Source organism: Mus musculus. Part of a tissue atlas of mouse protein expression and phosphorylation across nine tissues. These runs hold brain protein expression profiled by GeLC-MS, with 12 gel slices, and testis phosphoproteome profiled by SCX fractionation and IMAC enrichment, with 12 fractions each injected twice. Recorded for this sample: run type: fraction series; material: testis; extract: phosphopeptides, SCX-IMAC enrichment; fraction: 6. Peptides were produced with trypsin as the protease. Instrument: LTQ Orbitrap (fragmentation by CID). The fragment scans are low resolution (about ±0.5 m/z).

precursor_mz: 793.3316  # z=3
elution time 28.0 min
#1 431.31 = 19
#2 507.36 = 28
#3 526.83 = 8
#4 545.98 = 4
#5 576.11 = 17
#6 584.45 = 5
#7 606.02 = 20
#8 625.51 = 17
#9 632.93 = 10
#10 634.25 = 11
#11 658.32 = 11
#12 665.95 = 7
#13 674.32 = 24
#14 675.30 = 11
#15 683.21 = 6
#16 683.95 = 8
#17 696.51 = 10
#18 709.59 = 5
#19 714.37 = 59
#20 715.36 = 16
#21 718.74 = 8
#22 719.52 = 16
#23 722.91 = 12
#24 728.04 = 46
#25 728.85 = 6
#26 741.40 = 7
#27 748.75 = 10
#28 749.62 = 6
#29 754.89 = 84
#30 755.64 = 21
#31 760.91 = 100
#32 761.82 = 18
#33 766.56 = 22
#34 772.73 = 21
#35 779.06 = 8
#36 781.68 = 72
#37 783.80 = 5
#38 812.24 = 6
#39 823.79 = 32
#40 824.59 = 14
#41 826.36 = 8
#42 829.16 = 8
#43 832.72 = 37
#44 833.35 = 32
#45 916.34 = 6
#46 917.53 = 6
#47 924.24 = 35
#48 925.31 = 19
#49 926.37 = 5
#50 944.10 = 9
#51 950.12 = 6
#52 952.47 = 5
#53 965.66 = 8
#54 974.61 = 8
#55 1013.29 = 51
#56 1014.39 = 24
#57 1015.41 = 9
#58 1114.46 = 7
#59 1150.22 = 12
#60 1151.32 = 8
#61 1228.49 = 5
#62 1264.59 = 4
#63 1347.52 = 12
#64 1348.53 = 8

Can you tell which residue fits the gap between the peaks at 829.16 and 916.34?
The difference is 87.18, which corresponds to serine (S), residue mass 87.03.

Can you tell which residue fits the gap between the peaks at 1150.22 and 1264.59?
Difference 114.37, in line with asparagine (N) (residue mass 114.04).

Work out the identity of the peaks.
431.31 y4, 714.37 y7, 829.16 y8, 916.34 y9, 1013.29 y10, 507.36 y10^2, 1114.46 y11, 1228.49 y12, 728.04 y14^2, 944.10 y18^2, 924.24 b8, 1150.22 b10, 1264.59 b11, 632.93 b11^2, 974.61 b18^2, 718.74 y14-H2O^2, 658.32 b6-H3PO4, 826.36 b8-H3PO4, 526.83 b10-H3PO4^2, 1347.52 b12-H2O, 634.25 b12-H3PO4^2, 674.32 b12-H2O^2, 722.91 b13-H2O^2, 783.80 b15-H3PO4^2, 823.79 b15-H2O^2, 832.72 b15^2 or b16-H3PO4^2, 760.91 prec-H3PO4^3, 715.36 y7+i, 925.31 b8+i, 1014.39 y10+i, 1151.32 b10+i, 1348.53 b12-H2O+i

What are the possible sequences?
APRS[Phospho]PS[Phospho]PAPENTPSDPADQGAR
Estimated confidence: 0.99
Runners-up: none close

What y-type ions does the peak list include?
y4, y7, y8, y9, y10, y11, y12, y14 and y18.